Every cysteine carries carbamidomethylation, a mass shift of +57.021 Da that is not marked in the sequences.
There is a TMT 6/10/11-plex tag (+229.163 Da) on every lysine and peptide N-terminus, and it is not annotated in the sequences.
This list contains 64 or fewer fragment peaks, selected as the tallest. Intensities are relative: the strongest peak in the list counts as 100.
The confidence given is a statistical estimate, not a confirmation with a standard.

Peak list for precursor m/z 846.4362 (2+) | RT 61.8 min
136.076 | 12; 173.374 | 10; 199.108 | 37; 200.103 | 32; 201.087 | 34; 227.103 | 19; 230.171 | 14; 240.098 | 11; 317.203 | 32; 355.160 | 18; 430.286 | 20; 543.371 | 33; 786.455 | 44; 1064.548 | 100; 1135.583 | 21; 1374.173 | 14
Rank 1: SILGGEYDALPEQA - 0.90
Modified residues: only the fixed ones
Elemental formula: C72[13C]4H119N16[15N]O26
Error: -2.3 ppm
Explained intensity: 92%
Cleavages seen: 6 of 13
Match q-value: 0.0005
Order taken from the database: G4-E6, Y7-D8, L10-A14
What each peak is:
136.076 | 12 Imm-Y; 173.374 | 10 n/a; 199.108 | 37 PE-CO internal; 200.103 | 32 y2-H2O; 201.087 | 34 y2-NH3; 227.103 | 19 PE internal; 230.171 | 14 intact tag; 240.098 | 11 n/a; 317.203 | 32 b1; 355.160 | 18 PEQ internal; 430.286 | 20 b2; 543.371 | 33 b3; 786.455 | 44 b6; 1064.548 | 100 b8; 1135.583 | 21 b9; 1374.173 | 14 n/a

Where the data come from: organism=Danio rerio. Recorded for this sample: material: liver; time: 21 days exposure. The proteins had been digested by trypsin. Instrument | Q Exactive.